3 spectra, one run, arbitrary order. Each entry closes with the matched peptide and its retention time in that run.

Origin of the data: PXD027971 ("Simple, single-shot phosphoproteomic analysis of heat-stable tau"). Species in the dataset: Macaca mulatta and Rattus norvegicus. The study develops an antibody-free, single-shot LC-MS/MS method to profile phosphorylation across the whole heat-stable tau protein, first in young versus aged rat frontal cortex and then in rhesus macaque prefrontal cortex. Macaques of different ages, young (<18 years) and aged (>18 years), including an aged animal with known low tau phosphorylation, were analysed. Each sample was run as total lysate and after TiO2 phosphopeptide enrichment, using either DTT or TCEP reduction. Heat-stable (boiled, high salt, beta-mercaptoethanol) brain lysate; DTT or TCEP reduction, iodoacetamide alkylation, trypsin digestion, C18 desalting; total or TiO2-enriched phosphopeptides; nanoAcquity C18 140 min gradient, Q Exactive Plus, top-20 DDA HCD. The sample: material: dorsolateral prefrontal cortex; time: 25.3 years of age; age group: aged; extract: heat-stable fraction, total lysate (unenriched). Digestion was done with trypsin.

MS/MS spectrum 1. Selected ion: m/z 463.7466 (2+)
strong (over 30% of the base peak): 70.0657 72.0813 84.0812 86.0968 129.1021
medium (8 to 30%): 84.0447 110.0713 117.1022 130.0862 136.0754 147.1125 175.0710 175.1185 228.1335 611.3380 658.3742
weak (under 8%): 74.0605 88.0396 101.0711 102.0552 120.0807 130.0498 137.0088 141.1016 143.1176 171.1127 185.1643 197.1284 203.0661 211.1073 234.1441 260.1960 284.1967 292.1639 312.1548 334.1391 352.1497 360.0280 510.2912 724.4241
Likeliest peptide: DSITSYLK, 99%
Peaks accounted for:
y1	147.1125
y2	260.1960
y4	510.2912
y5	611.3380
y6	724.4241
b2	203.0661
y1-H2O	129.1021
y1-NH3	130.0862
a1	88.0396
a2	175.0710
int. TSY-H2O	334.1391
int. TSY	352.1497
imm T	74.0605
imm K-NH3	84.0812
imm L/I	86.0968
imm Y	136.0754
Recorded at 90.7 min

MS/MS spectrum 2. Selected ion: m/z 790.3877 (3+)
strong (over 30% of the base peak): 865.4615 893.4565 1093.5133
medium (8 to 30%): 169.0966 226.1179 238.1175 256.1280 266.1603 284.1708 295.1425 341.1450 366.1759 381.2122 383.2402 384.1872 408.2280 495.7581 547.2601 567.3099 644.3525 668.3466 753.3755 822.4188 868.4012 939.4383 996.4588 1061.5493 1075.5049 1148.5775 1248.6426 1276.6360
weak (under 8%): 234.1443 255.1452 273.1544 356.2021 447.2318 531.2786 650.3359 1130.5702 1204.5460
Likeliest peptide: AGARPGGTPGAPASQPGADGESVFSK, 99%
Peaks accounted for:
y2	234.1443
y3	381.2122
y7	753.3755
y8	868.4012
y9	939.4383
y10	996.4588
y11	1093.5133
y11^2	547.2601
b4	356.2021
b8	668.3466
b10	822.4188
b11	893.4565
b11^2	447.2318
b12^2	495.7581
b13	1061.5493
b13^2	531.2786
b14	1148.5775
b15	1276.6360
y11-H2O	1075.5049
y12-NH3	1204.5460
b8-H2O	650.3359
b14-H2O	1130.5702
a11	865.4615
a15	1248.6426
int. AP	169.0966
int. QP	226.1179
int. GTP-H2O	238.1175
int. GTP	256.1280
int. PGAD	341.1450
int. PASQ	384.1872
Recorded at 74.5 min

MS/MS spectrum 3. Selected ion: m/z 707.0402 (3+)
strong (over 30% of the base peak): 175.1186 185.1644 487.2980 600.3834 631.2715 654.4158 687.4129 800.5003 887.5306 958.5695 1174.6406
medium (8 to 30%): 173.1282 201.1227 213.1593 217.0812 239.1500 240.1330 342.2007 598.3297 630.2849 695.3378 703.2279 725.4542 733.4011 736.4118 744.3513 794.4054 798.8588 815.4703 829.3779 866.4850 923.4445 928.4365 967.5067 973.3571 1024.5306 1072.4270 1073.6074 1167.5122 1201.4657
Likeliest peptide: QKEFDPTVTDASLSLPSKR, 99%
Peaks accounted for:
y1	175.1186
y4	487.2980
y5	600.3834
y6	687.4129
y7	800.5003
y8	887.5306
y9	958.5695
y10	1073.6074
y11	1174.6406
y14^2	736.4118
b2-H2O	239.1500
b2-NH3	240.1330
b5-H2O	630.2849
b5-NH3	631.2715
b7-NH3	829.3779
b8-NH3	928.4365
int. TV-CO	173.1282
int. TV	201.1227
int. TD	217.0812
Recorded at 98.9 min